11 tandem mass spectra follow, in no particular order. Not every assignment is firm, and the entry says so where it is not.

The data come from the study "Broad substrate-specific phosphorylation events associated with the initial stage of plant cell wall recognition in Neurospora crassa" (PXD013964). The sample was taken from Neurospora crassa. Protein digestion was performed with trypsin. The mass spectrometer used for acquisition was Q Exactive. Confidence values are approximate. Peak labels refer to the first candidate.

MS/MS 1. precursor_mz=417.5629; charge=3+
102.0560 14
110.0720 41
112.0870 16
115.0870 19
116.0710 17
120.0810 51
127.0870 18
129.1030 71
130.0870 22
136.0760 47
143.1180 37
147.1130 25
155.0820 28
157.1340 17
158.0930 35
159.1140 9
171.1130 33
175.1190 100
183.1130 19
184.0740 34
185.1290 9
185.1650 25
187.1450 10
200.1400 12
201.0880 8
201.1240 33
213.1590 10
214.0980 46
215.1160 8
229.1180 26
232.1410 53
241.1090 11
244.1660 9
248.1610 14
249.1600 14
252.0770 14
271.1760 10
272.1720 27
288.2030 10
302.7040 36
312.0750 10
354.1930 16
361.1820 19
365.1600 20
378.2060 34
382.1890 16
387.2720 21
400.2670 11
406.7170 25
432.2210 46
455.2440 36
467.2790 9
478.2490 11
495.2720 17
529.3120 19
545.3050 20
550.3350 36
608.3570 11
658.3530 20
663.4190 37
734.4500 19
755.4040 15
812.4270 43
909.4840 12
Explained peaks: y1 = 175.1190, y2 = 272.1720, y3 = 400.2670, y4 = 529.3120, y5 = 658.3530, y6 = 755.4040, y6^2 = 378.2060, y7 = 812.4270, y7^2 = 406.7170, y8 = 909.4840, y8^2 = 455.2440, b2 = 229.1180, y1-NH3 = 158.0930, a2 = 201.1240, immonium E = 102.0560, immonium R-NH3 = 112.0870
Putative peptide: LDLPGPEEKPR (prob. 0.99)
Precursor mass error: +0.2 ppm
Bonds covered: 9 of 10
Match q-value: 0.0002
Organism: Neurospora crassa
Order not shown by the fragments: L1-D2

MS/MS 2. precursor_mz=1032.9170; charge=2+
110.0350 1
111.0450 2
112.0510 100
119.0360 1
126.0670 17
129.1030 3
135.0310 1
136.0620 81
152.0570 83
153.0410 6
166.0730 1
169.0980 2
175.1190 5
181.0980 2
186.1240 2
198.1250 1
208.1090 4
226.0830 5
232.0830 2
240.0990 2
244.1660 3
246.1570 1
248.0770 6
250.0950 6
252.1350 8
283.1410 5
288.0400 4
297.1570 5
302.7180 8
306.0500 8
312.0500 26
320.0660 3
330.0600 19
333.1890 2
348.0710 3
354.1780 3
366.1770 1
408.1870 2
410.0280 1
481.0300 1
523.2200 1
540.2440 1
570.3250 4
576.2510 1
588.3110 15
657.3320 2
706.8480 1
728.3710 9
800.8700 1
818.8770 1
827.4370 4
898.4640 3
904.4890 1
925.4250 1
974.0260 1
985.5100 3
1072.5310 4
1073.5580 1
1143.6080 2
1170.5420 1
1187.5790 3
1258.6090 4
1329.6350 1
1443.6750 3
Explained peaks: y1 = 175.1190, y2 = 246.1570, y3 = 333.1890, y6 = 588.3110, y9 = 925.4250, y7-H3PO4 = 657.3320, y8-H3PO4 = 728.3710, y9-H3PO4 = 827.4370, y11-H3PO4 = 985.5100, y12-H3PO4 = 1072.5310, y13-H3PO4 = 1187.5790, y14-H3PO4 = 1258.6090, y15-H3PO4 = 1329.6350, y16-H3PO4 = 1443.6750, b6-H3PO4 = 540.2440
Putative peptide: SST(+79.97)PANAADSSAVAS(+79.97)PSASAR (prob. 0.40); or S(+79.97)STPANAADSSAVAS(+79.97)PSASAR (prob. 0.30); or SS(+79.97)TPANAADSSAVAS(+79.97)PSASAR (prob. 0.20)
Organism: Neurospora crassa

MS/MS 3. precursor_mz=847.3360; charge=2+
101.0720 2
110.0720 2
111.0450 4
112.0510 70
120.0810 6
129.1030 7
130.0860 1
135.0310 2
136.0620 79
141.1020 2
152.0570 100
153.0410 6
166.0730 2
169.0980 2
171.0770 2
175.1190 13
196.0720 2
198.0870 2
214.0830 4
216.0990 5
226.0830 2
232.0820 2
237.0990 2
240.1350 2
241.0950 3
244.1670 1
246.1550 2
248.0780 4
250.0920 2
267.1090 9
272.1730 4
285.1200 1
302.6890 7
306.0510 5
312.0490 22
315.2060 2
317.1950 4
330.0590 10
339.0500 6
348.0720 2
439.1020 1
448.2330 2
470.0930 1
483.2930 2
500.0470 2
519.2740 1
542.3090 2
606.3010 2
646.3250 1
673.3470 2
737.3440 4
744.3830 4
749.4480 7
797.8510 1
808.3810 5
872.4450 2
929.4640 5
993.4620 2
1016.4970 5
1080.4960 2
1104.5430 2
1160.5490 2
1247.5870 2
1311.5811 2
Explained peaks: y1 = 175.1190, y2 = 246.1550, y3 = 317.1950, y4 = 448.2330, y5 = 519.2740, y7 = 737.3440, y8 = 808.3810, y10 = 993.4620, y11 = 1080.4960, y14 = 1311.5811, b2 = 216.0990, y7-CH4SO = 673.3470, y8-CH4SO = 744.3830, y9-CH4SO = 872.4450, y10-CH4SO = 929.4640, y11-CH4SO = 1016.4970, y13-CH4SO = 1160.5490, y14-CH4SO = 1247.5870, b2-H2O = 198.0870, b3-H3PO4 = 285.1200, immonium Q = 101.0720
Putative peptide: NTS(+79.97)SGSSGQAM(+15.99)AAMAAR (prob. 0.70); or NTSSGS(+79.97)SGQAM(+15.99)AAMAAR (prob. 0.10); or NTSS(+79.97)GSSGQAM(+15.99)AAMAAR (prob. 0.05); or NT(+79.97)SSGSSGQAM(+15.99)AAMAAR (prob. 0.05)
Organism: Neurospora crassa

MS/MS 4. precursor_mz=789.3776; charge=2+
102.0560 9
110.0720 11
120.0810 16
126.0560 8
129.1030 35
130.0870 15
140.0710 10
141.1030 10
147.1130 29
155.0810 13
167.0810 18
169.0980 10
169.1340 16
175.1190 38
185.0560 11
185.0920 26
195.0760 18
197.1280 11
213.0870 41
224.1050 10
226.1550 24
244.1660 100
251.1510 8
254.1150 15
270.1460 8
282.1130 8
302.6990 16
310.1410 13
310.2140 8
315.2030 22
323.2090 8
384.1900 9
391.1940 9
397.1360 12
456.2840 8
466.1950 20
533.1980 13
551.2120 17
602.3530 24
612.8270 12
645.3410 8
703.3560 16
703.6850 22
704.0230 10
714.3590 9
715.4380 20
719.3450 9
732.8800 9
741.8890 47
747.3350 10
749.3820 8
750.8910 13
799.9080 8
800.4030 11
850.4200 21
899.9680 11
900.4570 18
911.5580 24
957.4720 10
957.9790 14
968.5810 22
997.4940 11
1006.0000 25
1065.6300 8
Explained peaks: y1 = 147.1130, y2 = 244.1660, y3 = 315.2030, y6 = 602.3530, y7 = 715.4380, y9 = 911.5580, y9^2 = 456.2840, y10 = 968.5810, y11 = 1065.6300, y1-H2O = 129.1030, y1-NH3 = 130.0870, y2-H2O = 226.1550, b2-H2O = 213.0870, a1 = 102.0560, PVL internal = 310.2140
Putative peptide: ETDS(+79.97)PGPVLSSLAPK (prob. 0.90); or ET(+79.97)DSPGPVLSSLAPK (prob. 0.05)
Precursor mass error: +1.3 ppm
Bonds covered: 8 of 14
Organism: Neurospora crassa
Order not shown by the fragments: E1-S4, P7-V8, S10-L12

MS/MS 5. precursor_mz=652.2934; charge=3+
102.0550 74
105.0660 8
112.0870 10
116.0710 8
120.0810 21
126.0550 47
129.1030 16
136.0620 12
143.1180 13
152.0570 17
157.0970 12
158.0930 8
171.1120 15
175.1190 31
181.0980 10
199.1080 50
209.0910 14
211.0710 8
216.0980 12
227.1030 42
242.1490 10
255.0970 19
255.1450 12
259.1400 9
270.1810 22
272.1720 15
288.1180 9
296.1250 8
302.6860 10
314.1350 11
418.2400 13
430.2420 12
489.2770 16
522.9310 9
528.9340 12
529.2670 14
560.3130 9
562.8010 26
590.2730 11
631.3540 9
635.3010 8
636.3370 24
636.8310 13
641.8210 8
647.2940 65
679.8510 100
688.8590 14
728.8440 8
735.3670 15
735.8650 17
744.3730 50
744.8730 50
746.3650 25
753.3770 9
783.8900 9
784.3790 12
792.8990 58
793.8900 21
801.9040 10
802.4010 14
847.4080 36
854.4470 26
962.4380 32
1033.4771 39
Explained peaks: y1 = 175.1190, y4 = 418.2400, y5 = 489.2770, y6 = 560.3130, y7 = 631.3540, y14^2 = 728.8440, y1-NH3 = 158.0930, y2-NH3 = 259.1400, y10-H3PO4 = 854.4470, y12-H3PO4^2 = 562.8010, y13-H3PO4^2 = 636.3370, y14-H3PO4^2 = 679.8510, y15-H3PO4^2 = 744.3730, y16-H3PO4^2 = 792.8990, b2-H2O = 255.0970, a1 = 116.0710, PES-H2O internal = 296.1250, PES internal = 314.1350, immonium E = 102.0550, immonium R-NH3 = 112.0870, immonium F = 120.0810, y15-H3PO4^2 M+1 = 744.8730
Putative peptide: (+42.01)-TEPESFNRPGS(+79.97)AAAAATR (prob. 0.99)
Precursor mass error: +0.1 ppm
Bonds covered: 6 of 17
Organism: Neurospora crassa
Order not shown by the fragments: T1-E4, S5-S11, A15-T17

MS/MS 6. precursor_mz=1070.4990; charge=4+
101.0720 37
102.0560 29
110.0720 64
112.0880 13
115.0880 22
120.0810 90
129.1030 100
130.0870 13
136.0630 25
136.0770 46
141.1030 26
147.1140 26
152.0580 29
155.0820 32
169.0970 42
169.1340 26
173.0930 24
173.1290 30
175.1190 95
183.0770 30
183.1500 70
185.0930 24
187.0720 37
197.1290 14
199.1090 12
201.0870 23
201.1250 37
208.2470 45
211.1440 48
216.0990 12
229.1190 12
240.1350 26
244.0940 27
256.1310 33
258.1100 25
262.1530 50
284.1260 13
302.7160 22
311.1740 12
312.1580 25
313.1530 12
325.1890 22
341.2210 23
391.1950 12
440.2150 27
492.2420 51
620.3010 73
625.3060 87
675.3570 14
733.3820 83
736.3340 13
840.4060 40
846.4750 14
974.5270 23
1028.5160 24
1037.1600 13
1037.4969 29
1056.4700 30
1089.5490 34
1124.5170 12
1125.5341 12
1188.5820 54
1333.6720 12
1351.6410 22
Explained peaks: y1 = 175.1190, y5 = 625.3060, y5^2 = 313.1530, y7 = 840.4060, y9 = 1056.4700, b3 = 256.1310, y6-NH3 = 736.3340, immonium Q = 101.0720, immonium E = 102.0560, immonium H = 110.0720, immonium R-NH3 = 112.0880, immonium Y = 136.0770
Putative peptide: TGPLNDT(+79.97)PTAPLGHHYGQSSSSIPIISASQQSESQPSHER (prob. 0.15); or TGPLNDTPTAPLGHHYGQSSSSIPIIS(+79.97)ASQQSESQPSHER (prob. 0.15); or TGPLNDTPTAPLGHHYGQSSSSIPIISAS(+79.97)QQSESQPSHER (prob. 0.10); or TGPLNDTPTAPLGHHYGQSSSS(+79.97)IPIISASQQSESQPSHER (prob. 0.05)

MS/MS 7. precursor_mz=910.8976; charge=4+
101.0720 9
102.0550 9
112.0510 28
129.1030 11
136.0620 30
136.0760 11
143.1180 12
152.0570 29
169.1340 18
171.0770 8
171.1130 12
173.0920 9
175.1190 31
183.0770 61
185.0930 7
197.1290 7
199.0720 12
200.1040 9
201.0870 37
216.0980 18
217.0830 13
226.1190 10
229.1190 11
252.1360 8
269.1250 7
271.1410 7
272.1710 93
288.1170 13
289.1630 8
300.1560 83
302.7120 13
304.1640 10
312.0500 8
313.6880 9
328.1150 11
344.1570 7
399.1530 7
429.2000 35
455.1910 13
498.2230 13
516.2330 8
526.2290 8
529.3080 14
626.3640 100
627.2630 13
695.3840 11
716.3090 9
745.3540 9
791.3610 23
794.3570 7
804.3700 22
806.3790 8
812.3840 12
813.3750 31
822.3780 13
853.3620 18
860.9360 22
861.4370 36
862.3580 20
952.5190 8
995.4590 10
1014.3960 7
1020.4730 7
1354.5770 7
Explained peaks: y1 = 175.1190, y2 = 304.1640, y4 = 529.3080, y5 = 626.3640, y5^2 = 313.6880, b2 = 201.0870, b3 = 300.1560, b4 = 429.2000, b5 = 516.2330, b7 = 716.3090, y6-H3PO4 = 695.3840, y9-H3PO4 = 952.5190, y19-H3PO4^2 = 1020.4730, b2-H2O = 183.0770, b5-H2O = 498.2230, b6-H2O = 627.2630, a1 = 102.0550, a2 = 173.0920, immonium Q = 101.0720
Putative peptide: (+42.01)-SAVESEAATNANNTTSNQNNNSSQNGSLS(+79.97)PPKER (prob. 0.70); or (+42.01)-SAVESEAATNANNTTSNQNNNSSQNGS(+79.97)LSPPKER (prob. 0.05); or (+42.01)-SAVESEAATNANNTTS(+79.97)NQNNNSSQNGSLSPPKER (prob. 0.05)

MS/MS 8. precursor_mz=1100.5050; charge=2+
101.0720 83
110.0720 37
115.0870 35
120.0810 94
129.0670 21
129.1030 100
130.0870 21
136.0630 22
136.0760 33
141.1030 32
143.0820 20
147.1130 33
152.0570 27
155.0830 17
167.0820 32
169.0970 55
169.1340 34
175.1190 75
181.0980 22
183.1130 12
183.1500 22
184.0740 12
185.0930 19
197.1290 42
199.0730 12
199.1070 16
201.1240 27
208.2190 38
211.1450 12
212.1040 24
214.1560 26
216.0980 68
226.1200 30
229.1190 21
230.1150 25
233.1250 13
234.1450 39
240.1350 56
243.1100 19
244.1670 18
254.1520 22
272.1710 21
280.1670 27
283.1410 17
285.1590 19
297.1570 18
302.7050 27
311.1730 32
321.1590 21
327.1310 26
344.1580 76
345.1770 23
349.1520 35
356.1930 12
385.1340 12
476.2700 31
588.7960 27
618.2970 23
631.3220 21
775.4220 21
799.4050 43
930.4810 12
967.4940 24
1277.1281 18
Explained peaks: y1 = 147.1130, y2 = 234.1450, y4 = 476.2700, y7 = 775.4220, b2 = 216.0980, b3 = 344.1580, y1-H2O = 129.1030, y1-NH3 = 130.0870, y3-H2O = 345.1770, b2-NH3 = 199.0730, b3-NH3 = 327.1310, immonium Q = 101.0720
Putative peptide: TNQIEDST(+79.97)LDDLADLLESK (prob. 0.50); or TNQIEDS(+79.97)TLDDLADLLESK (prob. 0.40)
Organism: Neurospora crassa

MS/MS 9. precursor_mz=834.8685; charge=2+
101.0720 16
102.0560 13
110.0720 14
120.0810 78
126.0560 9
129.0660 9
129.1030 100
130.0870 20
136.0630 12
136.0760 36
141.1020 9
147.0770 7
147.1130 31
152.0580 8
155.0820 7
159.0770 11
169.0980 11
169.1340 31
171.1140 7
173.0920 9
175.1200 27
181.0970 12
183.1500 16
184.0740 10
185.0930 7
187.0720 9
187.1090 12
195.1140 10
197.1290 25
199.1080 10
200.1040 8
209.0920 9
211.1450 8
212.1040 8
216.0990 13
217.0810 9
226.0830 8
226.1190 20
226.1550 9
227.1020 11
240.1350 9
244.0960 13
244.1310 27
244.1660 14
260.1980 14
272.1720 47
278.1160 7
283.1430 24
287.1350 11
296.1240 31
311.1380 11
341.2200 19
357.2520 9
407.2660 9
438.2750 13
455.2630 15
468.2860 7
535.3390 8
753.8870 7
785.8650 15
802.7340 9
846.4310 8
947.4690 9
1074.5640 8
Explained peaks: y1 = 147.1130, y2 = 260.1980, y3 = 407.2660, b2 = 244.1310, y1-H2O = 129.1030, y1-NH3 = 130.0870, b2-H2O = 226.1190, b2-NH3 = 227.1020, immonium Q = 101.0720, immonium E = 102.0560, immonium F = 120.0810, immonium Y = 136.0760
Putative peptide: KDS(+79.97)VGEYGM(+15.99)AQFLK (prob. 0.55); or KDSVGEY(+79.97)GM(+15.99)AQFLK (prob. 0.35)
Organism: Neurospora crassa

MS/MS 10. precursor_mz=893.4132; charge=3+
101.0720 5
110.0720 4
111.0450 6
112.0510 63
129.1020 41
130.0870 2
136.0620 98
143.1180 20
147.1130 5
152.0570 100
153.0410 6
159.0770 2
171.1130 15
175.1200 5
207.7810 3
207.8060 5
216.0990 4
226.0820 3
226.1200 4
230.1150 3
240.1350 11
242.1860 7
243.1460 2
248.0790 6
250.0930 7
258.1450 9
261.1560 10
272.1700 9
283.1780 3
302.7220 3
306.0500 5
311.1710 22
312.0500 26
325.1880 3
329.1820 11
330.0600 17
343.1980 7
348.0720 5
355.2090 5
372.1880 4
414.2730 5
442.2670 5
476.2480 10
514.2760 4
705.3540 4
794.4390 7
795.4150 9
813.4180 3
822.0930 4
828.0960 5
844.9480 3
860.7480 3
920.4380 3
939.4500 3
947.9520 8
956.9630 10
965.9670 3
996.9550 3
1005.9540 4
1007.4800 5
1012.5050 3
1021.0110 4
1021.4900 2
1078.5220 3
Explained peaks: y1 = 147.1130, y2 = 261.1560, y4 = 476.2480, y6 = 705.3540, y8 = 920.4380, y9 = 1007.4800, y10 = 1078.5220, b2 = 171.1130, b3 = 258.1450, b4 = 329.1820, b5 = 442.2670, y1-H2O = 129.1020, y1-NH3 = 130.0870, y2-H2O = 243.1460, y3-NH3 = 372.1880, y4-NH3^2 = 230.1150, y19-H3PO4^2 = 1005.9540, b3-H2O = 240.1350, b4-H2O = 311.1710, a2 = 143.1180, a5 = 414.2730, parent-H3PO4^3 = 860.7480, PTR internal = 355.2090, immonium Q = 101.0720
Putative peptide: AVSALKPTRPSSS(+79.97)AS(+79.97)ASSQTQSQNK (prob. 0.25); or AVSALKPTRPSS(+79.97)SAS(+79.97)ASSQTQSQNK (prob. 0.15); or AVSALKPTRPS(+79.97)SSAS(+79.97)ASSQTQSQNK (prob. 0.15); or AVSALKPTRPSS(+79.97)S(+79.97)ASASSQTQSQNK (prob. 0.10)

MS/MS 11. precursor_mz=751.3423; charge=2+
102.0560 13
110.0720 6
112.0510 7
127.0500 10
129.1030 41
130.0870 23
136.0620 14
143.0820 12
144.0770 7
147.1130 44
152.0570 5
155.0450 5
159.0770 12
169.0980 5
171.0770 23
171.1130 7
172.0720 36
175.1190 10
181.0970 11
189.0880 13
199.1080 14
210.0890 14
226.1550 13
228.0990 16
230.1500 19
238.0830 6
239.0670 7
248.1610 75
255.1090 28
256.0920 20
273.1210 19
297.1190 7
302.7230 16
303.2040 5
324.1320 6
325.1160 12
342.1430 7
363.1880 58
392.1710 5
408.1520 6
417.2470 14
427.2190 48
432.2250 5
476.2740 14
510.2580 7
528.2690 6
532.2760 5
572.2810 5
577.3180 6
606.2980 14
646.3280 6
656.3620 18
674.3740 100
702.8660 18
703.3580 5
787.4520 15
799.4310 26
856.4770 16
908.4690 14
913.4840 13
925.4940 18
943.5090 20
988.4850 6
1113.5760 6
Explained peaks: y1 = 147.1130, y2 = 248.1610, y3 = 363.1880, y4 = 476.2740, y5 = 577.3180, y6 = 674.3740, y7 = 787.4520, b2 = 172.0720, b3 = 273.1210, y1-H2O = 129.1030, y1-NH3 = 130.0870, y2-H2O = 230.1500, y6-H2O = 656.3620, y8-H3PO4 = 856.4770, y9-H3PO4 = 943.5090, b2-NH3 = 155.0450, b3-H2O = 255.1090, b3-NH3 = 256.0920, b4-H2O = 342.1430, a2 = 144.0770, GT internal = 159.0770, TS-H2O internal = 171.0770, PT-CO internal = 171.1130, PT-H2O internal = 181.0970, TS internal = 189.0880, PT internal = 199.1080, PTID internal = 427.2190, PTIDT internal = 528.2690
Putative peptide: NGTSTSS(+79.97)LPTIDTK (prob. 0.80); or NGTSTS(+79.97)SLPTIDTK (prob. 0.15)
Organism: Neurospora crassa